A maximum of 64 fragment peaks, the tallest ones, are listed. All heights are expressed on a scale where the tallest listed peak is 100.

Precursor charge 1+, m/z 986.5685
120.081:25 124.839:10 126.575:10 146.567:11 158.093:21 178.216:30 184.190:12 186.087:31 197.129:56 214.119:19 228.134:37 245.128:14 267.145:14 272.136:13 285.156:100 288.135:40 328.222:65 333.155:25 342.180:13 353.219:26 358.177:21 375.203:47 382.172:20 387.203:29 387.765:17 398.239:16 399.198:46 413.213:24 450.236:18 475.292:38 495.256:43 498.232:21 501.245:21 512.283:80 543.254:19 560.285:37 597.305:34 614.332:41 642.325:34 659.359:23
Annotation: {"120.081": "imm. F", "158.093": "a2+", "186.087": "b2+", "197.129": "int PV", "214.119": "int VN", "228.134": "int NL", "245.128": "int FP", "285.156": "b3+", "328.222": "y3+", "375.203": "int NLF", "382.172": "b4-NH3+", "398.239": "int AVNL", "399.198": "b4+", "475.292": "y4+", "495.256": "b5-NH3+", "512.283": "b5+", "642.325": "b6-NH3+"}
Match: NAVNLFPVL, high
Modified residues: none
Molecular formula: C47H75N11O12
Calculated mass: 985.5597 Da
Explained intensity: 58%
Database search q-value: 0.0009
Protein: ATP-binding cassette sub-family G member 5 (ABCG5, Q9H222)
Taxon: Homo sapiens
Precursor neutral mass: 985.561 Da

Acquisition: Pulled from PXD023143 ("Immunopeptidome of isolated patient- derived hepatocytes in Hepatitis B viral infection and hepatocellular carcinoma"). The sample is from Homo sapiens. Recorded for this sample: extract: HLA-I bound peptides (immunoprecipitation). No protease digestion was performed before the peptides were measured. Run on Orbitrap Fusion Lumos, fragmented with HCD.